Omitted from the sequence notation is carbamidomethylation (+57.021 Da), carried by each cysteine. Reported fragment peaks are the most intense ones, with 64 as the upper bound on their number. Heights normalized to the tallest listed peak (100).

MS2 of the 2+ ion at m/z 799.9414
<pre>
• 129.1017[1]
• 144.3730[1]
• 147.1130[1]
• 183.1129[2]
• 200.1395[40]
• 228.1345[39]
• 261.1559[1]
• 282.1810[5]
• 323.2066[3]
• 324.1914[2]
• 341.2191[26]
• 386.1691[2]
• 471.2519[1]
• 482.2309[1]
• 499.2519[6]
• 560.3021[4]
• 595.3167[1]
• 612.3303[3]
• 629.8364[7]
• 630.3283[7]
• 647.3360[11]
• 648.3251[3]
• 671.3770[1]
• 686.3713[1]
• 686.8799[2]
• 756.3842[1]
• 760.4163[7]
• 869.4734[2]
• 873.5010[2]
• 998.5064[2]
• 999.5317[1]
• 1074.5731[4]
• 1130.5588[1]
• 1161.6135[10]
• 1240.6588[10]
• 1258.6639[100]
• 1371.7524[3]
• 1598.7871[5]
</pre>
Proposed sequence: NLIPSSNLLSGLENK - confident, 99%
Theoretical neutral mass: 1597.8675 Da
Species: Trichoplusia ni
Measured neutral mass: 1597.868 Da
Peak identities: y1 (147.1130), y2 (261.1559), y5 (560.3021), y6 (647.3360), y7 (760.4163), y8 (873.5010), y10 (1074.5731), y11 (1161.6135), y12 (1258.6639), y12^2 (629.8364), y13 (1371.7524), y13^2 (686.3713), b2 (228.1345), b3 (341.2191), b6 (612.3303), y1-H2O (129.1017), y12-H2O (1240.6588), b3-H2O (323.2066), b3-NH3 (324.1914), b6-NH3 (595.3167), a2 (200.1395), internal PSSN (386.1691), internal PSSNL (499.2519)

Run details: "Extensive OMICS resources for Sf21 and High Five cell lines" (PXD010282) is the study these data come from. The study's record names Spodoptera frugiperda and Trichoplusia ni. Conditions of this sample: strain: High Five; material: cells; extract: tryptic peptides, high pH reversed-phase prefractionated; method: MaxQuant Andromeda peak list, HCD FTMS. Digestion: trypsin. Fragment m/z values are singly charged equivalents where a charge could be assigned, and as recorded otherwise.